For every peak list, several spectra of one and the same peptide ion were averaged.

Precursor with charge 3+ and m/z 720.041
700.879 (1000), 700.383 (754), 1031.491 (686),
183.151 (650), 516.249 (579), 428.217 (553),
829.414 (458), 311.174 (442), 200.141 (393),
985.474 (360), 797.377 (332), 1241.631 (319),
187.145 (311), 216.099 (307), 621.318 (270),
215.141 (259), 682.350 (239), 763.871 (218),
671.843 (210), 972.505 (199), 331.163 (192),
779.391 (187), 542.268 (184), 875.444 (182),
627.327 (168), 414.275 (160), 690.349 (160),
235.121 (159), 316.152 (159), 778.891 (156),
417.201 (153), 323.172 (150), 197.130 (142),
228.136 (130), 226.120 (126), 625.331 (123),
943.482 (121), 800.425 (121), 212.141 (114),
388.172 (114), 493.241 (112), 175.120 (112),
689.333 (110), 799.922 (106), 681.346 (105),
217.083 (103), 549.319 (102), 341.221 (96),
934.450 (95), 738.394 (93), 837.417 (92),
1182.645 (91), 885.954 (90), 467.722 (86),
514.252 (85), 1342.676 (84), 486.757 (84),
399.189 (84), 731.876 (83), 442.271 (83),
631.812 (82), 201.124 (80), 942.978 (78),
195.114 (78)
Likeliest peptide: ITNITDVT(+27.99)PIPHNGC(+57.02)RPPK
Conf.: 0.25
Other possibilities: ITNIT(+27.99)DVTPIPHNGC(+57.02)RPPK (0.25); ITNITDVTPIPHNGC(+57.02)RPPK(+27.99) (0.10); anything else (0.40)
Marked peaks, assuming the first: y(3) 341.221, y(17)^2 972.505, y(18)^3 682.350, b(2) 215.141, b(4) 442.271, y(14)-NH3^2 799.922, b(2)-H2O 197.130, b(3)-H2O 311.174, a(2) 187.145, a(4) 414.275, y(14)-NH3^2 iso1 800.425

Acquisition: This one is from Escherichia coli. Precursors were fragmented using HCD.